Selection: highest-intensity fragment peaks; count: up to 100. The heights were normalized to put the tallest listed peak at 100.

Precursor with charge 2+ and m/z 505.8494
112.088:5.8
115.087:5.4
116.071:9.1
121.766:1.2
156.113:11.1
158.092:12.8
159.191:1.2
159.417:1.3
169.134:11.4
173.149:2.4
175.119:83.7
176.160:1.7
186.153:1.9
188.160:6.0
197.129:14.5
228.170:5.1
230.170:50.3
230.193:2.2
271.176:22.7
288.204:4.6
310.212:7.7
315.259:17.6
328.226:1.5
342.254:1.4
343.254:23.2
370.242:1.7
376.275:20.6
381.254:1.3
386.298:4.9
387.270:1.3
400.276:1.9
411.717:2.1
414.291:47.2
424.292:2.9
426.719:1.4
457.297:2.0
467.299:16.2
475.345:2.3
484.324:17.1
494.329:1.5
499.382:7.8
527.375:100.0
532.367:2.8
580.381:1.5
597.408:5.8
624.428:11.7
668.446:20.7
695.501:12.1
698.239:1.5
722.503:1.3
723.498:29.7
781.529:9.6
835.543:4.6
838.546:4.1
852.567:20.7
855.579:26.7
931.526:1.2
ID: (tmt)-LALPVLR
Confidence: very strong
Formula: C45[13C]4H88N11[15N]O10 | Explained intensity: 77% | Specificity: one end was not made by the enzyme
Marked peaks: 527.38 [b3], 175.12 [y1], 230.17 [whole tag], 414.29 [b2], 723.50 [b5], 343.25 [b1], 271.18 [y2-NH3], 668.45 [y6], 315.26 [a1], 484.32 [y4], 467.30 [y4-NH3], 197.13 [internal PV], 158.09 [y1-NH3], 695.50 [a5], 624.43 [b4], 169.13 [internal PV-CO], 499.38 [a3], 310.21 [internal LPV], 112.09 [Imm-R-NH3], 597.41 [y5], 386.30 [a2], 288.20 [y2], 370.24 [y3-NH3], 580.38 [y5-NH3], 387.27 [y3]

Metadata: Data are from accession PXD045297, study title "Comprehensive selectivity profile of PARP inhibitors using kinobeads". Material from Homo sapiens was analysed. Sample conditions: material: lysate mix of HEK293, K-562, HepG2 cells and placenta; method: kinobeads pull-down, TMT labelled. Cleavage enzyme: trypsin.